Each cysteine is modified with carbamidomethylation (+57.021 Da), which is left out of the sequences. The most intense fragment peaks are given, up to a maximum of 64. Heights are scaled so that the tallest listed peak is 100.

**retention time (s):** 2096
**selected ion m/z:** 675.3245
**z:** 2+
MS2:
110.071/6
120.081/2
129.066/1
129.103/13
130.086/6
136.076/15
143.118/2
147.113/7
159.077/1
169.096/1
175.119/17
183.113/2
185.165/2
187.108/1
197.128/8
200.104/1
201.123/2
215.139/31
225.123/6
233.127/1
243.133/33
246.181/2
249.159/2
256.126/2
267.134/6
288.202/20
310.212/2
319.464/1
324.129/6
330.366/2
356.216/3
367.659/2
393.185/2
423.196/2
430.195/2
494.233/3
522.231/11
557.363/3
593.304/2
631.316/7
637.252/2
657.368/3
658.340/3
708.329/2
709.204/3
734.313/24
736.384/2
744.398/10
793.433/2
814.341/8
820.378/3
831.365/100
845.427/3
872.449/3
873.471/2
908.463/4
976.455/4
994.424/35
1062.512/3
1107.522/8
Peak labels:
175.12	y1+
393.19	y3+
522.23	y4+
637.25	y5+
734.31	y6+
367.66	y6++
831.37	y7+
994.42	y8+
1107.52	y9+
243.13	b2+
356.22	b3+
814.34	y7-NH3+
225.12	b2-H2O+
215.14	a2+
136.08	Imm-Y
Top candidate: ELIYPPDESMR, probability 0.99
Elemental formula: C59H92N14O20S
Monoisotopic mass: 1348.6333 Da
Mass error: +0.8 ppm
Backbone bonds with an ion: 8 of 10
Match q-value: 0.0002
Neutral mass: 1348.634 Da
Likely interfering peptide: DAHVAVDSENLQLQQAER [z=3] - b3+ 324.13, b4+ 423.20, b5+ 494.23, b6+ 593.30, y5+ 631.32, b7+ 708.33, y6+ 744.40, y7+ 872.45

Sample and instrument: Origin (species): Apis mellifera. Protein cleavage by trypsin. The peptides were measured on Q Exactive.